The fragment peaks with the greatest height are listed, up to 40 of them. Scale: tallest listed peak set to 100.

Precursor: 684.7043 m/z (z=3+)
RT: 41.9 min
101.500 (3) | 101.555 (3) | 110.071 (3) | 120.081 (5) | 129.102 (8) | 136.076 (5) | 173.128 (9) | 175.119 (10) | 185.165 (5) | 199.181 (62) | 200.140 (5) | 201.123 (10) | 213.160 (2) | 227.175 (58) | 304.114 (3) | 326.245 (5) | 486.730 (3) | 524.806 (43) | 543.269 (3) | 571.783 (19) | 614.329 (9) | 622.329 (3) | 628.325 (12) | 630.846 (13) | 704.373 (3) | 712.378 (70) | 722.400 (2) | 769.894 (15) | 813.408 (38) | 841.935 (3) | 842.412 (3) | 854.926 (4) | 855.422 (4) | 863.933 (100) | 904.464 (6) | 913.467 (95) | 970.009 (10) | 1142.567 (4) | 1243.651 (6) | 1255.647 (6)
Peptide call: LLVTSDYPDARVWTFLR, probability 99%
Theoretical neutral mass: 2051.0840 Da | Precursor error: +3.4 ppm | Share of listed intensity explained: 87% | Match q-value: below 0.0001 | Precursor neutral mass: 2051.091 Da | Residues whose order the peaks leave open: P8-D9, A10-V12, W13-L16
Marked peaks: 175.119: y1, 722.400: y5, 524.806: y8^2, 630.846: y10^2, 712.378: y11^2, 769.894: y12^2, 813.408: y13^2, 863.933: y14^2, 913.467: y15^2, 970.009: y16^2, 227.175: b2, 326.245: b3, 1243.651: y10-NH3, 622.329: y10-NH3^2, 854.926: y14-H2O^2, 855.422: y14-NH3^2, 904.464: y15-H2O^2, 199.181: a2, 173.128: internal VT-CO, 185.165: internal LV-CO, 201.123: internal VT, 213.160: internal LV, 304.114: internal TSD, 120.081: immonium F, 136.076: immonium Y

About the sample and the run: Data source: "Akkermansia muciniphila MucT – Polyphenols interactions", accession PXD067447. Material from Akkermansia muciniphila ATCC BAA-835 was analysed. The sample: strain: MucT (ATCC BAA-835); material: cells; medium: basal medium; treatment: vehicle control; time: 21 h. Proteins were proteolysed with trypsin. Peptides were fragmented with HCD and the spectra were recorded on Orbitrap Exploris 480.